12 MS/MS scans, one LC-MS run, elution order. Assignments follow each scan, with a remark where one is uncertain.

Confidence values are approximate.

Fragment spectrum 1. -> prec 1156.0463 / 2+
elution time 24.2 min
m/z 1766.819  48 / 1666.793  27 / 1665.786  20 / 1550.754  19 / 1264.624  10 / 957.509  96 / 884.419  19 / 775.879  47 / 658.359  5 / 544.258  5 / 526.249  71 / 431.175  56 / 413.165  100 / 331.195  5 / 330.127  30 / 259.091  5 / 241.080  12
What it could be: no confident match

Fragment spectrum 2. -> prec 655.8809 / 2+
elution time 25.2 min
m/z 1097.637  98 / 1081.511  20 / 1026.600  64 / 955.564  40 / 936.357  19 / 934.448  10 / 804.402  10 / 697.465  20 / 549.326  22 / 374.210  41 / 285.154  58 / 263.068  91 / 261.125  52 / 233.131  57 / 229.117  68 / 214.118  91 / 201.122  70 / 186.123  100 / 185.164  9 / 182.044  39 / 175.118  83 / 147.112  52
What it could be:
1) NVAAGSNPIALKR [0.90]
Formula: C56H99N19O17 | Bonds covered: 5 of 12 | Stretches of unproven order: N1-V2, G5-N7, P8-K12
Peak annotations: {"a2+": 186.12, "y11+": 1097.64, "b2+": 214.12, "y1+": 175.12, "y10+": 1026.60, "b3+": 285.15, "y9+": 955.56, "y11++": 549.33, "y6+": 697.47}

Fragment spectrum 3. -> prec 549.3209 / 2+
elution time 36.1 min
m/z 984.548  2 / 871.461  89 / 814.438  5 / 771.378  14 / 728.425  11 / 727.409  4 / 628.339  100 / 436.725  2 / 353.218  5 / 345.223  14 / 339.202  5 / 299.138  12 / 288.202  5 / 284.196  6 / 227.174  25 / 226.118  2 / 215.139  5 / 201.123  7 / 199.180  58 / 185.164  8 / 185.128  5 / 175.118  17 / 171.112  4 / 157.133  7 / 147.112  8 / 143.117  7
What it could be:
1) LLGSVPADVAR [0.98]
Formula: C48H84N14O15 | Bonds covered: 7 of 10 | Stretches of unproven order: P6-D8, V9-A10
Peak annotations: {"y6+": 628.34, "y9+": 871.46, "a2+": 199.18, "b2+": 227.17, "y1+": 175.12, "y3+": 345.22, "internal LG-CO": 143.12, "b3+": 284.20, "y8+": 814.44, "b4-H2O+": 353.22, "y7+": 727.41, "internal LG": 171.11, "y10+": 984.55}

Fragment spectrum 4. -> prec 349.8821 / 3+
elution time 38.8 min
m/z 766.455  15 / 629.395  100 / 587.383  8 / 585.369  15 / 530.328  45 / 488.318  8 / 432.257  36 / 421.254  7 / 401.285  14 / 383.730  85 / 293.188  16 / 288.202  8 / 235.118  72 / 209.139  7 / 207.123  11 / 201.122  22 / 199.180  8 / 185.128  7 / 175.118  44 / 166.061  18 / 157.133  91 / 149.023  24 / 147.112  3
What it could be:
1) AIPHVEIIR [0.99]
Formula: C48H82N14O12 | Bonds covered: 7 of 8 | Stretches of unproven order: A1-I2
Peak annotations: {"y5+": 629.40, "a2+": 157.13, "y6++": 383.73, "internal PH": 235.12, "y4+": 530.33, "y1+": 175.12, "y7++": 432.26, "y6+": 766.46, "y3+": 401.29, "internal PH-CO": 207.12, "y2+": 288.20, "b2+": 185.13}

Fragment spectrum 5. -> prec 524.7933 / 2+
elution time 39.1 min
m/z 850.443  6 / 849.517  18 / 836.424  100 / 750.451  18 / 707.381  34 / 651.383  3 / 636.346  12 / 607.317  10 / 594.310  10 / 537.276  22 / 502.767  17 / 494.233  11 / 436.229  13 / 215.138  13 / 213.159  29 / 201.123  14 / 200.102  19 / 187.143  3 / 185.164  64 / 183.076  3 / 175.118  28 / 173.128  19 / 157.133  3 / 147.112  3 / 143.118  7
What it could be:
1) VLEAVTNFR [0.95]
Formula: C47H77N13O14 | Bonds covered: 6 of 8 | Stretches of unproven order: V1-L2, N7-F8
Peak annotations: {"y7+": 836.42, "a2+": 185.16, "y6+": 707.38, "b2+": 213.16, "y1+": 175.12, "y4+": 537.28, "internal VT-CO": 173.13, "internal VT": 201.12, "y3+": 436.23, "y5+": 636.35}

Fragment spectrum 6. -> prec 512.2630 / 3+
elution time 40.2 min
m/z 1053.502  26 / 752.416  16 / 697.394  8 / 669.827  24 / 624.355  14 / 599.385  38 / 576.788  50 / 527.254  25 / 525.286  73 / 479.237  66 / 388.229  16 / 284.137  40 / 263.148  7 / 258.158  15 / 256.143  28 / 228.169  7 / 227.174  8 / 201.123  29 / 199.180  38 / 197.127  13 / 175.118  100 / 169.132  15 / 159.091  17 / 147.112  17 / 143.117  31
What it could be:
1) VPWVDDAGAVHVNR [0.99]
Formula: C68H103N21O20 | Bonds covered: 9 of 13 | Stretches of unproven order: D5-A7, G8-A9, V12-N13
Peak annotations: {"y1+": 175.12, "y4+": 525.29, "y13+++": 479.24, "y11++": 576.79, "internal PW": 284.14, "internal PW-CO": 256.14, "y10+": 1053.50, "y10++": 527.25, "y12++": 669.83, "immonium W": 159.09, "y7+": 752.42, "y3+": 388.23, "a2+": 169.13, "y5+": 624.36, "b2+": 197.13, "y4++": 263.15}

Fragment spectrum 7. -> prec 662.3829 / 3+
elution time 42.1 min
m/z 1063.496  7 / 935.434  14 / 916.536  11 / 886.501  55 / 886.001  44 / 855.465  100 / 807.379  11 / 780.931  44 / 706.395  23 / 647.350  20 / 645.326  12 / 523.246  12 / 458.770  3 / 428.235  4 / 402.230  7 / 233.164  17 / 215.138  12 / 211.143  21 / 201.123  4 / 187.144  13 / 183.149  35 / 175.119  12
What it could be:
1) ITPLPNRQPIPITSPGQR [0.90]
Formula: C88H149N27O25 | Bonds covered: 5 of 17 | Stretches of unproven order: I1-T2, P3-L4, P5-I10, P11-I12, T13-Q17
Peak annotations: {"y8+": 855.47, "y16++ isotope": 886.50, "y16++": 886.00, "y14++": 780.93, "internal PL-CO": 183.15, "internal PLPNRQ": 706.40, "internal PL": 211.14, "a2+": 187.14, "y1+": 175.12, "y6+": 645.33, "b2+": 215.14, "y8++": 428.24}
Likely also present: FLQQC[+57.0215]PVFER, charge 2, m/z 662.33; its peaks: y5+ 647.35, y6+ 807.38, y7+ 935.43, y8+ 1063.50

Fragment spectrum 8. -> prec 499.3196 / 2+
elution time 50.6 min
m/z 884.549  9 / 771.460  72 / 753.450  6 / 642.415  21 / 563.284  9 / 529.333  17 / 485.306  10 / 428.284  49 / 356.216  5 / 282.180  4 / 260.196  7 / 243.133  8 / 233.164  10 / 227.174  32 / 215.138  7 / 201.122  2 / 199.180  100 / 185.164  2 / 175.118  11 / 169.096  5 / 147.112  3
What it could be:
1) LLEITPALK [0.99]
Formula: C47H84N10O13 | Bonds covered: 7 of 8 | Stretches of unproven order: P6-A7
Peak annotations: {"a2+": 199.18, "y7+": 771.46, "y4+": 428.28, "b2+": 227.17, "y6+": 642.42, "y5+": 529.33, "y8+": 884.55, "internal LE": 243.13, "y2+": 260.20, "internal IT": 215.14, "y7-H2O+": 753.45, "b3+": 356.22, "internal PA": 169.10, "internal PAL": 282.18, "y1+": 147.11}

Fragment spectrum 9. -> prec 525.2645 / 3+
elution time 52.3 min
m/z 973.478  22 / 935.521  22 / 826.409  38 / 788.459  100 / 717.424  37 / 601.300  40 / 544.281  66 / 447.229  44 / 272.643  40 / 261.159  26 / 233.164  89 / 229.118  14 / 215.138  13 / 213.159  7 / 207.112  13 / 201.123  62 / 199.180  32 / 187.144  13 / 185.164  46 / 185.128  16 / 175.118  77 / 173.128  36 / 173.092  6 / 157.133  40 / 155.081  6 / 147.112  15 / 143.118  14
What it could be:
1) ALLHFEDFGPSNAR [0.90]
Formula: C71H104N20O21 | Bonds covered: 6 of 13 | Stretches of unproven order: A1-L2, L3-D7, S11-A13
Peak annotations: {"y1+": 175.12, "y5+": 544.28, "y4+": 447.23, "a2+": 157.13, "y5++": 272.64, "y6+": 601.30, "b7+": 826.41, "b8+": 973.48, "b2+": 185.13, "internal GP": 155.08}

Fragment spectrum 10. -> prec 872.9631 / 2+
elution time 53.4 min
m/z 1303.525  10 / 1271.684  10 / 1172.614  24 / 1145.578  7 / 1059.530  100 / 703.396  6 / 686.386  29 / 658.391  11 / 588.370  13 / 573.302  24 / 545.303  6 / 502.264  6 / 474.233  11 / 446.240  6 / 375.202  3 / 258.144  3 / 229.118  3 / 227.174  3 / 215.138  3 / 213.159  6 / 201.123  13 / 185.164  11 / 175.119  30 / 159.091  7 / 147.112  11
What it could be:
1) APTGFVLPSGDDAVTAVK [0.90]
Formula: C78H125N19O26 | Bonds covered: 6 of 17 | Stretches of unproven order: A1-F5, P8-D11, A13-V17
Peak annotations: {"y11+": 1059.53, "b7+": 686.39, "b6+": 573.30, "y12+": 1172.61, "internal VT": 201.12, "y6+": 588.37, "y1+": 147.11, "b5+": 474.23, "internal VL-CO": 185.16, "a7+": 658.39, "y13+": 1271.68, "internal VL": 213.16, "a6+": 545.30, "y7+": 703.40, "a5+": 446.24, "internal PTGFV": 502.26}

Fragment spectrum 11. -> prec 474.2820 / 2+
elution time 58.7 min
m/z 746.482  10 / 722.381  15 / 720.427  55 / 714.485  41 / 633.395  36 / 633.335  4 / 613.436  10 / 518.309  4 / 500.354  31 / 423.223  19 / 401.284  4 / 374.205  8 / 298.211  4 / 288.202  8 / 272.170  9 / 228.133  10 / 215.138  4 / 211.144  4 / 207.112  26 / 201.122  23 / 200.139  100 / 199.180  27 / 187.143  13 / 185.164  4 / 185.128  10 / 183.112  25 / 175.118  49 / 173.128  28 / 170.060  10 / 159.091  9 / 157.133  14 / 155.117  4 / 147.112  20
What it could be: no reliable match

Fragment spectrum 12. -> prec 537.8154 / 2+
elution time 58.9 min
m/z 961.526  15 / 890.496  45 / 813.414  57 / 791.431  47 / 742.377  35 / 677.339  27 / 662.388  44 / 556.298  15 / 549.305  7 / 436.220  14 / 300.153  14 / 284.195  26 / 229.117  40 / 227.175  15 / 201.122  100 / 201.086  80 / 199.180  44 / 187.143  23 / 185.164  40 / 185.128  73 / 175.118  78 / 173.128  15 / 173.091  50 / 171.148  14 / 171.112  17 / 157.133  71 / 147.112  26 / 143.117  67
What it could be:
1) LAVELLAMSK [0.65]
2) IAVELLAMSK [0.30]
I/L variants: identical fragment masses.
Peak annotations (first sequence): {"b2+": 185.13, "a2+": 157.13, "y7+": 791.43, "y8+": 890.50, "y6+": 662.39, "y1+": 147.11, "b3+": 284.20, "y9+": 961.53, "y4+": 436.22, "internal AVE": 300.15, "y5+": 549.31}

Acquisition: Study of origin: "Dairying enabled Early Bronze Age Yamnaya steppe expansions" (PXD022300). Experimental condition: organism: Homo sapiens; material: dental calculus (ancient). Digested with trypsin. The data come from Q Exactive HF.